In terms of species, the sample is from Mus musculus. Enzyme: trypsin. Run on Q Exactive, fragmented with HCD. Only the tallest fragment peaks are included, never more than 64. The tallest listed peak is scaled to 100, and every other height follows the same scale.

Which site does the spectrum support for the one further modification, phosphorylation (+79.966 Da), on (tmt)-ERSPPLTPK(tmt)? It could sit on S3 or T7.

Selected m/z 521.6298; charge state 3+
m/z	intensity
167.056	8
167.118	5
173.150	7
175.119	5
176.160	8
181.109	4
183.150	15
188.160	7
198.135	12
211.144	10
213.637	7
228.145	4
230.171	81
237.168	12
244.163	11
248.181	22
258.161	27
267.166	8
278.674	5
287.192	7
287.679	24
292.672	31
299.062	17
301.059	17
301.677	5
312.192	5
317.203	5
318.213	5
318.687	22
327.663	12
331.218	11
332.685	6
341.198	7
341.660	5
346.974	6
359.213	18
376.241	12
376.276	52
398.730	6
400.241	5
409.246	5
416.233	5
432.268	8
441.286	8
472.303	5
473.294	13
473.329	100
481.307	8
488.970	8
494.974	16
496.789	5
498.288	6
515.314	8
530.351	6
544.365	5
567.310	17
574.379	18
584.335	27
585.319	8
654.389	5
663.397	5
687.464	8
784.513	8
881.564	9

The modification sits at S3, so the peptide is (tmt)-ERS(ph)PPLTPK(tmt). The signal assigned to y3+ at 574.379, y5+ at 784.513 and y6+ at 881.564 is compatible with S3 and not with T7.

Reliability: 99%
Peak annotations:
  183.150 int. PL-CO
  211.144 int. PL
  230.171 tag ion
  237.168 y2++
  258.161 b2++
  292.672 b3-H3PO4++
  312.192 int. PLT
  331.218 a1+
  341.198 b4-H3PO4++
  341.660 b3++
  359.213 b1+
  376.276 y1+
  409.246 int. PPLT
  441.286 y6++
  473.329 y2+
  488.970 prec-H3PO4+++
  496.789 b7-H3PO4++
  498.288 b2-NH3+
  515.314 b2+
  574.379 y3+
  584.335 b3-H3PO4+
  687.464 y4+
  784.513 y5+
  881.564 y6+